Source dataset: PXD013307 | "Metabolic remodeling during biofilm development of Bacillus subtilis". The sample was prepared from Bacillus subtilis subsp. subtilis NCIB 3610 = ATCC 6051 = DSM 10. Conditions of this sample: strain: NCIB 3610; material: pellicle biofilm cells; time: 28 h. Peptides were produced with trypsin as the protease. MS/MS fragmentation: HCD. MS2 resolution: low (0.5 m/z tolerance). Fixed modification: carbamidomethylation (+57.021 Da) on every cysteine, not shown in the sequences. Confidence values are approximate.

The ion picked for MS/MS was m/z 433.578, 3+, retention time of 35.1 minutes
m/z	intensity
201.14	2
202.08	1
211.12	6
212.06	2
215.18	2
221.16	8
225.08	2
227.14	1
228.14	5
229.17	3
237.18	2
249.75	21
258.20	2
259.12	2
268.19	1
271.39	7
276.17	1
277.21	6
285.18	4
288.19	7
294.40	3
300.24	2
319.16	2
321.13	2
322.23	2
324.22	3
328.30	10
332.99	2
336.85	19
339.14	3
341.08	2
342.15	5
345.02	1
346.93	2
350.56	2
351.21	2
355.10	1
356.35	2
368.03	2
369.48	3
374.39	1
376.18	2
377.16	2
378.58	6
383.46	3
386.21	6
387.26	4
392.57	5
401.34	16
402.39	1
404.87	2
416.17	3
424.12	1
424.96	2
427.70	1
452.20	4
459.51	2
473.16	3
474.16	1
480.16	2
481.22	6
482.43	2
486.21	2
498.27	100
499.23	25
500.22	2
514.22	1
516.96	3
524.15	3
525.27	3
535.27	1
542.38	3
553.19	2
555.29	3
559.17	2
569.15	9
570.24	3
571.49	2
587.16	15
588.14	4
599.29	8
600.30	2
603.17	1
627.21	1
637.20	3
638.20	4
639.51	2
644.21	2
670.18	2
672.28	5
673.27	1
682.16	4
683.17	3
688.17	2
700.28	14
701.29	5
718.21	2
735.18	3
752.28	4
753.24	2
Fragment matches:
288.19,y(2) +LR
498.27,y(4) +PI
249.75,y(4)(2+)
386.21,b(3) +TFH
473.16,b(4) +S
587.16,b(5) +N
700.28,b(6) +I
569.15,b(5)-H2O
401.34,b(7)(2+) or y(3)
599.29,y(5) or y(10)(2+)
499.23,y(4) 13C
570.24,b(5)-H2O 13C
588.14,b(5) 13C
701.29,b(6) 13C
Candidate peptides:
- TFHSNITPILR (prob. 0.99)
Elemental formula: C59H95N17O16; Share of listed intensity explained: 49%; Cleavages seen: 6 of 10; Protein: Protein-arginine kinase activator protein (mcsA, P37569); Location: 105-115; Organism: Bacillus subtilis; Order not fixed by the main ion series: T1-H3, P8-I9, L10-R11